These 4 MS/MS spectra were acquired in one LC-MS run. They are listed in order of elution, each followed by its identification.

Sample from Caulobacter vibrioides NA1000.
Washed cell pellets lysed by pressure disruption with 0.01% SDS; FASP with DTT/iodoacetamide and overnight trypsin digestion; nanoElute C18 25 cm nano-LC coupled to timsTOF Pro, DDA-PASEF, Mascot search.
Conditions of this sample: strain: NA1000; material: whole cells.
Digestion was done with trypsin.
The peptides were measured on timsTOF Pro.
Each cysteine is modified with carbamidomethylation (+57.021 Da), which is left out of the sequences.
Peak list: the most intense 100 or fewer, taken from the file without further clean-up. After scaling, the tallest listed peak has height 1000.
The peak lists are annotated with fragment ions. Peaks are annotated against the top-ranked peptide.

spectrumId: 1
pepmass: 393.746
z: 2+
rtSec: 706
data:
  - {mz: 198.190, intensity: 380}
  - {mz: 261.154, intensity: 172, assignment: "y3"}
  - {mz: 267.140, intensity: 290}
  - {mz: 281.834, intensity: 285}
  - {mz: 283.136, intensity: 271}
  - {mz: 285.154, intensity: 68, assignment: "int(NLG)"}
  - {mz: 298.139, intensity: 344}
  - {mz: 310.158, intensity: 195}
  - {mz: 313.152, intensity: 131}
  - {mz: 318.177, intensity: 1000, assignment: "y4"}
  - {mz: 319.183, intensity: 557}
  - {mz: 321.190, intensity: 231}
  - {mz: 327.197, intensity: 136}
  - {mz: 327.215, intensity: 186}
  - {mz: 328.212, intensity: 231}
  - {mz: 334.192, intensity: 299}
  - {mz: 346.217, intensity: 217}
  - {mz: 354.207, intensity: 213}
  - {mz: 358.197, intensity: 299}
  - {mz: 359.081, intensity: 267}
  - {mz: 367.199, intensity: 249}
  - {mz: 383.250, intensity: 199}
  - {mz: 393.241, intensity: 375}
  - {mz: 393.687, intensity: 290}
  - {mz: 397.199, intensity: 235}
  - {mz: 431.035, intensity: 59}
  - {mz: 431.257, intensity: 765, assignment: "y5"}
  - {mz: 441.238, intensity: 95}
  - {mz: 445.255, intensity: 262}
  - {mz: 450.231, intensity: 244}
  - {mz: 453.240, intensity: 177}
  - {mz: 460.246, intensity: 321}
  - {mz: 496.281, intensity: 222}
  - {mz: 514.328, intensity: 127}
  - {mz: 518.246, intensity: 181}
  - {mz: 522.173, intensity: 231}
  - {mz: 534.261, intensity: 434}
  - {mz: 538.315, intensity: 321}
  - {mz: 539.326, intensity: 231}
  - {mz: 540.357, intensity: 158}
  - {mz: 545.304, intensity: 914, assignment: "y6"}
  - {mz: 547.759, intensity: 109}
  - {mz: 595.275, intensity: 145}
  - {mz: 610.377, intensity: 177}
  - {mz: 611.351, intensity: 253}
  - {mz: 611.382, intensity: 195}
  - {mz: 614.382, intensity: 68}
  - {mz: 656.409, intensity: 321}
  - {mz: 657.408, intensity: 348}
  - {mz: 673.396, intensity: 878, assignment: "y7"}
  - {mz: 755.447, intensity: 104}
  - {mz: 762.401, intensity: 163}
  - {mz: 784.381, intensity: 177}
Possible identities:
1) LKNLGGGK: 99%
Intensity explained: 26%
Source protein: Signal recognition particle protein (srp, A0A0H3CCF4)
Residues: 454-461
Protein's organism: Caulobacter vibrioides
Observed mass: 785.477 Da

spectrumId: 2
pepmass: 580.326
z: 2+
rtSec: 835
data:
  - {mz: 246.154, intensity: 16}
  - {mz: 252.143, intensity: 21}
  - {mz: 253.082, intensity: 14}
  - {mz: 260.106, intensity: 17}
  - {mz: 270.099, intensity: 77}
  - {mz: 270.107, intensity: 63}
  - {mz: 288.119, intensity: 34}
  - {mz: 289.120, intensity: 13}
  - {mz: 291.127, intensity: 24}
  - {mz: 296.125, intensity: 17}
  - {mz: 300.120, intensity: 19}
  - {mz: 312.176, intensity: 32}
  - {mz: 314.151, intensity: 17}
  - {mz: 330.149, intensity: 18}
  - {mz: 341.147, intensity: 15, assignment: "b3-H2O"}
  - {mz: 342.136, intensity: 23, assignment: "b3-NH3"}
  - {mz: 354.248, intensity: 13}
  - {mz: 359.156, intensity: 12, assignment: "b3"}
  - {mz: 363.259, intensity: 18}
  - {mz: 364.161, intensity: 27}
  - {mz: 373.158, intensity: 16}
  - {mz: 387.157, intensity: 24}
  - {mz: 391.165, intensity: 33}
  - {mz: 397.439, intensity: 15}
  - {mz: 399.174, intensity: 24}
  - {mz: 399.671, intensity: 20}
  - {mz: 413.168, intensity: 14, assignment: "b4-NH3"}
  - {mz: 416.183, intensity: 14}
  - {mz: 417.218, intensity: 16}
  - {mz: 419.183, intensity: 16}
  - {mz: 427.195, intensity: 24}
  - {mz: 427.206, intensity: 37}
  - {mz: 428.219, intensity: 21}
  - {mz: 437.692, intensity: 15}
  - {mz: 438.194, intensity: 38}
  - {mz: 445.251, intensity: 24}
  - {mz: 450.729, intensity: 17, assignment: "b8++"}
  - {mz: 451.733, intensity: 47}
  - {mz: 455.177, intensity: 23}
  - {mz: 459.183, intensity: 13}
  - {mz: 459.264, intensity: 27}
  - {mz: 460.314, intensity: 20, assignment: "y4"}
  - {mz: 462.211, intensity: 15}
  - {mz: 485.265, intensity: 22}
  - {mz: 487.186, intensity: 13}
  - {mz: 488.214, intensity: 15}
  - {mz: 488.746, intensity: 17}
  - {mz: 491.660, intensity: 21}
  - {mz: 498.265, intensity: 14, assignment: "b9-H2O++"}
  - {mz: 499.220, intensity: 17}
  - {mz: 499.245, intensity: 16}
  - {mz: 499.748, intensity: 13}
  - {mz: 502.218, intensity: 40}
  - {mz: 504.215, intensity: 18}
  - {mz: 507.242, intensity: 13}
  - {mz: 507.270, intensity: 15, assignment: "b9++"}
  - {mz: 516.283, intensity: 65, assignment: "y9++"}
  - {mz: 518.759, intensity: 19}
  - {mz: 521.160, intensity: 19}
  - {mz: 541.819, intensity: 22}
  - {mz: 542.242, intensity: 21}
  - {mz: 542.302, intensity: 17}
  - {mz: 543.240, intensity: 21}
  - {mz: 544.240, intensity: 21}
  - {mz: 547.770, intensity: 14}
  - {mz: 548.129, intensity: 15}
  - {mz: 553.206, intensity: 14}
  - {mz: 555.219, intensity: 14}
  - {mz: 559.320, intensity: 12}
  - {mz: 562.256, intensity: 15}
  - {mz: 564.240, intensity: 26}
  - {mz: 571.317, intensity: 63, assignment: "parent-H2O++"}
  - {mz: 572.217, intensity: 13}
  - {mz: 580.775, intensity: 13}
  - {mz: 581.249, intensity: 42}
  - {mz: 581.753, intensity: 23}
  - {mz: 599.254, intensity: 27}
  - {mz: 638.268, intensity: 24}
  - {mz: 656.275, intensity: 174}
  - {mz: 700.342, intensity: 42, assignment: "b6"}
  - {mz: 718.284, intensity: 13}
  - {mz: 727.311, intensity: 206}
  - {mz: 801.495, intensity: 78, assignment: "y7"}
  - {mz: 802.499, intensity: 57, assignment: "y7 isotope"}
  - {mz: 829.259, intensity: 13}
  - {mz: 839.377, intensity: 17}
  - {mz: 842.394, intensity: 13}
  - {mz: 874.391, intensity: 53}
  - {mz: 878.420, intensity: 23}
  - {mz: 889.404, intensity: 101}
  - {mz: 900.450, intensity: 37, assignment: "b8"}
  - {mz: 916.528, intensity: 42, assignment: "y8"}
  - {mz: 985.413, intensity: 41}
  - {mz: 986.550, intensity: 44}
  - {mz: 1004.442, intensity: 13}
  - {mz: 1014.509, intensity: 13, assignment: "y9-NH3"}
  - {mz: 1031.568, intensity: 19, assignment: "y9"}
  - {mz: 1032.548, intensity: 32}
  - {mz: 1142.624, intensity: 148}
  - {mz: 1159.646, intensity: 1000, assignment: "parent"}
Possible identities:
1) KDDANRVTLK: 90%
Intensity explained: 39%
Source protein: Small ribosomal subunit protein bS16 (rpsP, B8GVS9)
Residues: 45-54
Protein's organism: Caulobacter vibrioides
Observed mass: 1158.637 Da

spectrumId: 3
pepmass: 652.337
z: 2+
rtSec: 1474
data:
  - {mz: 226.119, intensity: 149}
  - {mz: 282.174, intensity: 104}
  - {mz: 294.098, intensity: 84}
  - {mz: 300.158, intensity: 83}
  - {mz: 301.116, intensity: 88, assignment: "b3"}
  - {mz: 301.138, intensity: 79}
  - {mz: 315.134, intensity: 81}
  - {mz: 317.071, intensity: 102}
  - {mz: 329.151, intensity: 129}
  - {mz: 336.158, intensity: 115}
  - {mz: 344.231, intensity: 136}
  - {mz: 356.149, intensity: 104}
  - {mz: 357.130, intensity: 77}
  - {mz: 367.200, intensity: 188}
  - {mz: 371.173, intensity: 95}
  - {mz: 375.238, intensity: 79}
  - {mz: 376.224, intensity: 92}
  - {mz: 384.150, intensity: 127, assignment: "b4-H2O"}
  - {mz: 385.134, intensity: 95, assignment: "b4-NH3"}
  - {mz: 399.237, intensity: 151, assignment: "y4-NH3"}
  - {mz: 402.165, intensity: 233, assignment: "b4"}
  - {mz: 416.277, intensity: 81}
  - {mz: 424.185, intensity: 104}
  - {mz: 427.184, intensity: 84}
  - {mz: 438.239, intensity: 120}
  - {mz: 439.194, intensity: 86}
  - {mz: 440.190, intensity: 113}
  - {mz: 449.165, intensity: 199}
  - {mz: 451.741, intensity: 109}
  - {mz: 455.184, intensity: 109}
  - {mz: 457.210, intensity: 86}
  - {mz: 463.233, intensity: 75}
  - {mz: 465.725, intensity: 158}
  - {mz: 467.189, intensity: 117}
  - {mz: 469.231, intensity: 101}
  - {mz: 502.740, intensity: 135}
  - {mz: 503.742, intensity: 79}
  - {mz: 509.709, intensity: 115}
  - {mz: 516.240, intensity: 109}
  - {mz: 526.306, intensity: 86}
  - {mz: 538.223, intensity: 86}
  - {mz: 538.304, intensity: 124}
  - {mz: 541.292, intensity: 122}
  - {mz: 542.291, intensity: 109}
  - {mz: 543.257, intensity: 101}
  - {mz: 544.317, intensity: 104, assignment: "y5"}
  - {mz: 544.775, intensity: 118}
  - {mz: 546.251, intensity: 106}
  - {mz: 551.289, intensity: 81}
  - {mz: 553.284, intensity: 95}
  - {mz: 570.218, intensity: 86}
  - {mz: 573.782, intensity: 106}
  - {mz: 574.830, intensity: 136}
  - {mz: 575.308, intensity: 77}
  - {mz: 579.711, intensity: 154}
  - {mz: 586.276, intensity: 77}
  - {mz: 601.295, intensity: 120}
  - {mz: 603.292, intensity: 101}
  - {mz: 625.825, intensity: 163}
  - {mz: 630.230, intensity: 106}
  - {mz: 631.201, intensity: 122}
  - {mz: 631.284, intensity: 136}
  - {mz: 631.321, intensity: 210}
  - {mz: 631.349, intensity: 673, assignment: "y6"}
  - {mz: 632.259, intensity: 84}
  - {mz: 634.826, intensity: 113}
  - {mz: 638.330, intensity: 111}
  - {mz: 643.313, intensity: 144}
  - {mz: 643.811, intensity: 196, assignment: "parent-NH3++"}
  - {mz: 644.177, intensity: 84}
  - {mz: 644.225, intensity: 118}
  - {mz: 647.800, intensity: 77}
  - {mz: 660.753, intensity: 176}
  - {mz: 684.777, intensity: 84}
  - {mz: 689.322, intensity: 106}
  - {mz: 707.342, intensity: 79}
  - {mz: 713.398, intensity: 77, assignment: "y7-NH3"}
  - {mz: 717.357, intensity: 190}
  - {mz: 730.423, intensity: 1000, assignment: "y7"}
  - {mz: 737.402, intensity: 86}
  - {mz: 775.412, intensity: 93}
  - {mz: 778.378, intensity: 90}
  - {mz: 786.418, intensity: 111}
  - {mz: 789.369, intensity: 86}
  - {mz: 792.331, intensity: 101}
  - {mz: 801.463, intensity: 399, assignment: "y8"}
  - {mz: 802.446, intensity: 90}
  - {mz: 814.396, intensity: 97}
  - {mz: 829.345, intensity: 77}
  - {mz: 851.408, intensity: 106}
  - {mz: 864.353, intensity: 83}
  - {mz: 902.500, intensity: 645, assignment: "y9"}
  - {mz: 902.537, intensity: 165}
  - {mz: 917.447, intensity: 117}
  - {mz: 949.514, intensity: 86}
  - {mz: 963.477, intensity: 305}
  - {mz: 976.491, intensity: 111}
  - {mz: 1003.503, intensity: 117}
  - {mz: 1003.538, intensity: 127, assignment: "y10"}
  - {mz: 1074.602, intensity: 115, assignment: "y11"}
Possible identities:
1) NDATTAVSQAGLR: 99%
Intensity explained: 30%
Source protein: RNA-binding protein ProXp-ala (CCNA_00110, A0A0H3C2S2)
Residues: 134-146
Protein's organism: Caulobacter vibrioides
Observed mass: 1302.659 Da

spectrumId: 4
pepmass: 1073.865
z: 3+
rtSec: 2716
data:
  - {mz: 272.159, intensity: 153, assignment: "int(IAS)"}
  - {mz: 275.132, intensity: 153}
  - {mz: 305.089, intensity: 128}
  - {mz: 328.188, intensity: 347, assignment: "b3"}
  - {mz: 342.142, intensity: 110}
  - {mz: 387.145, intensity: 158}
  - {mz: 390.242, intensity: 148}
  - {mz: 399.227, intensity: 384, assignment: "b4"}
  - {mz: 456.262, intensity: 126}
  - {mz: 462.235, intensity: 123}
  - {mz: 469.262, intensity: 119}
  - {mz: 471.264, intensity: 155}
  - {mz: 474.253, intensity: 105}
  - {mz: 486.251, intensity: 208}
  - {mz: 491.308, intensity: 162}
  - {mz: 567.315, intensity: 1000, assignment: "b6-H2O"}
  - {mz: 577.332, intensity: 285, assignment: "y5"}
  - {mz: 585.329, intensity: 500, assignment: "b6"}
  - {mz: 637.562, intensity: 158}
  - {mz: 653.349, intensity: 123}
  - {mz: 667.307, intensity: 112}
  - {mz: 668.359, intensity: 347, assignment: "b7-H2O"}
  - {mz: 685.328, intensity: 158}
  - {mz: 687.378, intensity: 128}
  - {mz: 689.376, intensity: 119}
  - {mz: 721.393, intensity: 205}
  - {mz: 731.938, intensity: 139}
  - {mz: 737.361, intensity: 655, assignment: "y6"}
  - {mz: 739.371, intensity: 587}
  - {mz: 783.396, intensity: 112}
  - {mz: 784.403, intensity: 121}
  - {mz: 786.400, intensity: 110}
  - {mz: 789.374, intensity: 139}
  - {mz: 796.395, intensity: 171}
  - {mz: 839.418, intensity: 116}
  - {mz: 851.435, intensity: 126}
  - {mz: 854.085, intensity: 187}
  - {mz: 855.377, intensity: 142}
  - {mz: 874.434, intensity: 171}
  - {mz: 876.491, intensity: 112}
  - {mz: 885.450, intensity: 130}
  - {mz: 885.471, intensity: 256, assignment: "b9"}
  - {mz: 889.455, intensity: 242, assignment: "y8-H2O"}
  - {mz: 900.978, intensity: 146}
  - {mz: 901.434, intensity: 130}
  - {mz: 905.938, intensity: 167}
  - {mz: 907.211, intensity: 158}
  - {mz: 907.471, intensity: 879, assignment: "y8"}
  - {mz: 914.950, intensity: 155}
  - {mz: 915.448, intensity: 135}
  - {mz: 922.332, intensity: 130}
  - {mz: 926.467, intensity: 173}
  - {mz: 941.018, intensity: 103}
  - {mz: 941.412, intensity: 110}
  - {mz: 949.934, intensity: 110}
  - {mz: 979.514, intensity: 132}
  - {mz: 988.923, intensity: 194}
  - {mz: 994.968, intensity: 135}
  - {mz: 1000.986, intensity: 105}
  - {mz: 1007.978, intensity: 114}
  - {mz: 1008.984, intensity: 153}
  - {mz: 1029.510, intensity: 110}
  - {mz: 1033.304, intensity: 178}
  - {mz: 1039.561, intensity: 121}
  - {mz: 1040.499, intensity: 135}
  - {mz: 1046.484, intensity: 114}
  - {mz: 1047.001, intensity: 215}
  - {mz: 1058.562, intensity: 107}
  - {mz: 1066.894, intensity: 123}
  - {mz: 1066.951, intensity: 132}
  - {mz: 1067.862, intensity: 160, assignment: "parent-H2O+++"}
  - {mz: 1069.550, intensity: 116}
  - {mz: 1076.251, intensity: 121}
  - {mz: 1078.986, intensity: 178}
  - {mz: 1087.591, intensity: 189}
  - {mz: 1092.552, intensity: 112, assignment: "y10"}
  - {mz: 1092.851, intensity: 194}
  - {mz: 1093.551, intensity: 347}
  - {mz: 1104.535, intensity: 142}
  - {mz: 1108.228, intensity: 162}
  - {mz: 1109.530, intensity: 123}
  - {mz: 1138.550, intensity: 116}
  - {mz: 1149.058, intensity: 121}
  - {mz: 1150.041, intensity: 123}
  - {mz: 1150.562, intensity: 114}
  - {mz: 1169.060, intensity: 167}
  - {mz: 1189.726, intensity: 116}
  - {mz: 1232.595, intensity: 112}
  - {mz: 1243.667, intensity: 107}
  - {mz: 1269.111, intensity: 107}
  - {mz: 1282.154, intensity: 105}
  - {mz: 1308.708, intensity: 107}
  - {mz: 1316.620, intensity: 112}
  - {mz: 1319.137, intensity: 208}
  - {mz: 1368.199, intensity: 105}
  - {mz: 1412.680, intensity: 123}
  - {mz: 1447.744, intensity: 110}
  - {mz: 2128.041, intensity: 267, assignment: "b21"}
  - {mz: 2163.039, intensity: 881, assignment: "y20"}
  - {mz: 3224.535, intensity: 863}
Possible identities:
1) DVIASVTAQTAANQCVNGDVLNAGICSTITR: 90%
Intensity explained: 33%
Source protein: TonB-dependent outer membrane receptor ChvT (chvT, A0A0H3CCA6)
Residues: 861-891
Protein's organism: Caulobacter vibrioides
Observed mass: 3218.573 Da